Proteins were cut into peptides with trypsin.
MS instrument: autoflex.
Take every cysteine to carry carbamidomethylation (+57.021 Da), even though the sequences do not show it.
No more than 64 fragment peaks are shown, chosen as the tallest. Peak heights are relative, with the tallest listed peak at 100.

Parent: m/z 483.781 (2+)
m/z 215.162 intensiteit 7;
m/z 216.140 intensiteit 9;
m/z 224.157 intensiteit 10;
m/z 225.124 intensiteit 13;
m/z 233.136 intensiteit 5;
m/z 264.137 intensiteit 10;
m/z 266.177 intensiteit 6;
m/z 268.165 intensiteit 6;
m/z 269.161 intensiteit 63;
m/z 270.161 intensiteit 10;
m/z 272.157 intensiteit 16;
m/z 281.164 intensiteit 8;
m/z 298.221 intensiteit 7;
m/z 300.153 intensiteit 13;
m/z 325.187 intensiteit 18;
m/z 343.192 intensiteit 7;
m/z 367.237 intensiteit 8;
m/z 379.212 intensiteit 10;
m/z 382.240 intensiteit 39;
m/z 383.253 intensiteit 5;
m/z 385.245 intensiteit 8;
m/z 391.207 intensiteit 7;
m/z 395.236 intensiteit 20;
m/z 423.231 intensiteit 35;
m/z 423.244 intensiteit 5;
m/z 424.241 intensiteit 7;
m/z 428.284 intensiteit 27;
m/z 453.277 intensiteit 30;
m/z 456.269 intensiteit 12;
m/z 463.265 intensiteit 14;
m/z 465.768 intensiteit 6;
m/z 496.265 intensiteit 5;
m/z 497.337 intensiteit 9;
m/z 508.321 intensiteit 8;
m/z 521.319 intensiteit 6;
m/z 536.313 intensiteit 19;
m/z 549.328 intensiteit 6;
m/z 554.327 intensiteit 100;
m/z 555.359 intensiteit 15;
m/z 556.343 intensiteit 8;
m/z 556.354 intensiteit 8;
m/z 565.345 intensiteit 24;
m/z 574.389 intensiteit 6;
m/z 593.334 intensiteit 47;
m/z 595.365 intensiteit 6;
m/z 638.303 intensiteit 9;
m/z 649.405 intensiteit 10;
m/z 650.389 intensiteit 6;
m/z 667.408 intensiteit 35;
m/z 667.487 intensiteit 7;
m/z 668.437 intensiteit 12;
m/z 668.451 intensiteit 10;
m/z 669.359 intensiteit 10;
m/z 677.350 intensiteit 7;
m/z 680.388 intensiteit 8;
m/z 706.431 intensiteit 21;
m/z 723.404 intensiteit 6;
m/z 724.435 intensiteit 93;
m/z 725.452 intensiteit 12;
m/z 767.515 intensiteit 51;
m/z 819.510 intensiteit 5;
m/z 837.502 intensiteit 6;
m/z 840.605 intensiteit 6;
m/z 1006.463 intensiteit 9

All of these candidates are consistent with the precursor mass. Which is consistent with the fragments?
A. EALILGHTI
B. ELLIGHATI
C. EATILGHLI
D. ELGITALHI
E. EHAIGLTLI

Answer: D
Count of matched b and y ions: 0 for A, 1 for B, 1 for C, 7 for D and 0 for E.

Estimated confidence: 99%
Assigned peaks: b2-H2O = 225.12, y2 = 269.16, a3 = 272.16, b3 = 300.15, y3 = 382.24, internal LGIT = 385.25, b4-H2O = 395.24, internal TALH = 423.23, y4 = 453.28, b5-H2O = 496.27, y5-H2O = 536.31, y5 = 554.33, y6-H2O = 649.41, y6 = 667.41, b7-H2O = 680.39, y7-H2O = 706.43, y7 = 724.44, y8-H2O = 819.51, y8 = 837.50